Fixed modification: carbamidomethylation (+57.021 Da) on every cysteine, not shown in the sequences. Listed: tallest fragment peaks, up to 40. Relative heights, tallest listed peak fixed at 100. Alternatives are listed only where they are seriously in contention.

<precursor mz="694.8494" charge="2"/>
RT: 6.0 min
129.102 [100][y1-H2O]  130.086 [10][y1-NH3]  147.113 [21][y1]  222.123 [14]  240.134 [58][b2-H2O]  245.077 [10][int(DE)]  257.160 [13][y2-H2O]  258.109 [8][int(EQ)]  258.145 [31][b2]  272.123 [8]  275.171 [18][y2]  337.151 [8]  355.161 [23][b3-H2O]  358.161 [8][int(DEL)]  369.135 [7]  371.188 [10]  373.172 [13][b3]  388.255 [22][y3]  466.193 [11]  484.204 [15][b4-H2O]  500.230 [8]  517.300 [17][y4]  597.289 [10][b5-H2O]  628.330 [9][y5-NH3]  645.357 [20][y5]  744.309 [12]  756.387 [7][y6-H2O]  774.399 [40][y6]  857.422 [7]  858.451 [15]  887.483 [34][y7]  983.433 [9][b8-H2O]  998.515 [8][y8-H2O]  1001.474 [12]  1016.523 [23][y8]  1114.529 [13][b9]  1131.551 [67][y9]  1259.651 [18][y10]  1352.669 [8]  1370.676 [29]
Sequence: EKDELEQELQK [confident]
Modifications: none; Formula: C58H97N15O24; Backbone bonds with an ion: 10 of 10; Precursor neutral mass: 1387.684 Da; Order not shown by the fragments: none

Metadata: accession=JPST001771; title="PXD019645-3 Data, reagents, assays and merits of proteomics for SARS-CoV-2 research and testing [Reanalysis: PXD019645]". The study provides deep proteomes of cell line models used in SARS-CoV-2 research (Calu-3, Caco-2, ACE2-transfected A549, Vero E6) and follows proteome changes upon SARS-CoV-2 infection of Vero E6 cells. It also builds spectral libraries for DIA and PRM assays of viral proteins. Sample conditions: material: cells. Digestion protease: trypsin. Mass spectrometer: Orbitrap Fusion Lumos.